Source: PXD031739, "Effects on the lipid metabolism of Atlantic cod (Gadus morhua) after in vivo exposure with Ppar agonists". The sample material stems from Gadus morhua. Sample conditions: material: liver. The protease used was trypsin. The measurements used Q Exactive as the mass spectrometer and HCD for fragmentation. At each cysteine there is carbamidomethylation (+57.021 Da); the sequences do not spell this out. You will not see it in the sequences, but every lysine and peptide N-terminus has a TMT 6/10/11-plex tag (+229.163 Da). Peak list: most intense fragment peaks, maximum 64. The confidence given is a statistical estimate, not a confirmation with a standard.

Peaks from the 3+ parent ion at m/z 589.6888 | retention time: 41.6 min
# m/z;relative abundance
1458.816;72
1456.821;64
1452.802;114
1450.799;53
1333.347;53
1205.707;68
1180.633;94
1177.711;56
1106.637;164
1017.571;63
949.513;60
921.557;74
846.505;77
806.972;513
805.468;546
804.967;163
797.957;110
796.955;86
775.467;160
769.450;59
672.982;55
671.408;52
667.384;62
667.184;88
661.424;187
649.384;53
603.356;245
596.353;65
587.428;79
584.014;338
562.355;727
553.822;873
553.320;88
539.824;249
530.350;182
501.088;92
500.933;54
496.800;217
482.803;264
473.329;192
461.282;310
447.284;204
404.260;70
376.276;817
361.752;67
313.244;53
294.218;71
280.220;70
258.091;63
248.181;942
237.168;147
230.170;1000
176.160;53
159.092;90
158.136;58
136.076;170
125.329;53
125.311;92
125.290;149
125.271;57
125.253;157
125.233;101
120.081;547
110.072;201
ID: KYGNANVWK
Assignment confidence: near certain
Molecular formula: C74[13C]12H134N17[15N]3O19 | Theoretical neutral mass: 1766.0448 Da | Share of listed intensity explained: 48% | Bonds covered: 8 of 8 | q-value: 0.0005 | Neutral mass: 1766.045 Da | Order not fixed by the main ion series: none
Ion assignments:
376.276,y1+
562.355,y2+
661.424,y3+
775.467,y4+
846.505,y5+
1017.571,y7+
1180.633,y8+
587.428,b1+
294.218,b1++
404.260,b3++
921.557,b4+
461.282,b4++
496.800,b5++
1106.637,b6+
553.822,b6++
1205.707,b7+
603.356,b7++
1177.711,a7+
584.014,precursor-NH3+++
136.076,immonium Y
159.092,immonium W
230.170,tag ion